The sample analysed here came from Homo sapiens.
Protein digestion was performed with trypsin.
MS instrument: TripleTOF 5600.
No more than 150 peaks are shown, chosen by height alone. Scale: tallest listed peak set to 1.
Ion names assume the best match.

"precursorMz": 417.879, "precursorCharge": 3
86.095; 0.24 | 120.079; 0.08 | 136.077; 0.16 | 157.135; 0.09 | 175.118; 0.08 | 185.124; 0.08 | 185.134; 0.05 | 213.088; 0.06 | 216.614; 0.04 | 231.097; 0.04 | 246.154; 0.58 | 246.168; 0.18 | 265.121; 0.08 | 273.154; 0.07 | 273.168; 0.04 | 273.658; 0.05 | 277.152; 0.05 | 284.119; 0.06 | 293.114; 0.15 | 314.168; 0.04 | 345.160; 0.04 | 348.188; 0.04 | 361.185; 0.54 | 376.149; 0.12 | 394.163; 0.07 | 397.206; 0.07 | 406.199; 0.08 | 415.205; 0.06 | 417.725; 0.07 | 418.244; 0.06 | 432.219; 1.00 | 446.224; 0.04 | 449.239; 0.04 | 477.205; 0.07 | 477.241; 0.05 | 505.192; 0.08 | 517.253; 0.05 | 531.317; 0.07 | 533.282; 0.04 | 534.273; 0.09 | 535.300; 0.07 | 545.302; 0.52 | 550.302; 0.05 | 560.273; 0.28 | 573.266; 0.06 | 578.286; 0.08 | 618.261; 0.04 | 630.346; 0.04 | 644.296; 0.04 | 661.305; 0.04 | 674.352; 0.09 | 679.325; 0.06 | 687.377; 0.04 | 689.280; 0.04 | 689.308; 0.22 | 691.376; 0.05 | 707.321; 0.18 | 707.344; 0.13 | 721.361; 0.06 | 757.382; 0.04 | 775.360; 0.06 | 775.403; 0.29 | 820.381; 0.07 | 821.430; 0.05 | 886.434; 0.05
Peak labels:
175.118 y1 +R
246.154 y2 +A
361.185 y3 +D
432.219 y4 +A
216.614 y4²⁺
545.302 y5 +L
273.154 y5²⁺
674.352 y6 +E
775.403 y7 +T
348.188 b3 +ALY
477.241 b4 +E
578.286 b5 +T
707.321 b6 +E
757.382 y7-H2O
886.434 y8-H2O
560.273 b5-H2O
689.308 b6-H2O
157.135 a2
449.239 a4
679.325 a6
213.088 ET-H2O internal
231.097 ET internal
277.152 LY internal
293.114 YE internal
314.168 ELA internal
376.149 YET-H2O internal
394.163 YET internal
406.199 LYE internal
86.095 imm(L/I)
136.077 imm(Y)
273.658 y5²⁺ 13C
Suggested sequence: ALYETELADAR
Confidence: high
Other possibilities: none
Molecular formula: C54H86N14O20
Monoisotopic mass: 1250.6143 Da
Explained intensity: 72%
Cleavages seen: 8 of 10
Taxon: Homo sapiens
Observed mass: 1250.615 Da